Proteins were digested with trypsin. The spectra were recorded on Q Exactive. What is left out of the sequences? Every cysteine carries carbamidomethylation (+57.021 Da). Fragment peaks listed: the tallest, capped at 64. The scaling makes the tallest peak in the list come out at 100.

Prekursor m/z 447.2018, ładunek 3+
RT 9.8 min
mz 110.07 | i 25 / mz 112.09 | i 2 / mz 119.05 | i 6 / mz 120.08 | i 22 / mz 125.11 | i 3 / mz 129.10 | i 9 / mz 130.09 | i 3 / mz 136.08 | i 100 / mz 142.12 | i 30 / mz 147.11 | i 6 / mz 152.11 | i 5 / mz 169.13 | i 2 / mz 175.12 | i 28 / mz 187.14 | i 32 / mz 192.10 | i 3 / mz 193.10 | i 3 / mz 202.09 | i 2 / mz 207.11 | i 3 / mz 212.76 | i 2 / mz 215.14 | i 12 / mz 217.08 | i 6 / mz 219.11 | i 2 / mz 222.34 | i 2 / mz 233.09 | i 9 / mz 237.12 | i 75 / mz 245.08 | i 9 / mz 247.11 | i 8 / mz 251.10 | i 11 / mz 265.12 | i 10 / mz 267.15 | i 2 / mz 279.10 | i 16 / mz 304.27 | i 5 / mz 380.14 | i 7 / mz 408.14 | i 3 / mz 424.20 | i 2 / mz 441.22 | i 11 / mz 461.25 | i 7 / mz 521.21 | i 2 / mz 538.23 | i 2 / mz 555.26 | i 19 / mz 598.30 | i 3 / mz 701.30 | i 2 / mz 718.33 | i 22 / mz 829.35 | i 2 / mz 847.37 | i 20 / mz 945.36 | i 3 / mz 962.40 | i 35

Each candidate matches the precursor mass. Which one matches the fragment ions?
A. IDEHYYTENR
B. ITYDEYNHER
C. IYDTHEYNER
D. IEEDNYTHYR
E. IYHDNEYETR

B

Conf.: 99%
Explained peaks:
* 110.07 = immonium H
* 112.09 = immonium R-NH3
* 136.08 = immonium Y
* 175.12 = y1
* 187.14 = a2
* 215.14 = b2
* 217.08 = int DE-CO
* 237.12 = int TY-CO
* 245.08 = int DE
* 247.11 = int TY-H2O
* 251.10 = int YD-CO
* 265.12 = int TY
* 279.10 = int YD
* 380.14 = int TYD
* 408.14 = int YDE
* 441.22 = y3
* 538.23 = y4-NH3
* 555.26 = y4
* 701.30 = y5-NH3
* 718.33 = y5
* 829.35 = y6-H2O
* 847.37 = y6
* 945.36 = y7-NH3
* 962.40 = y7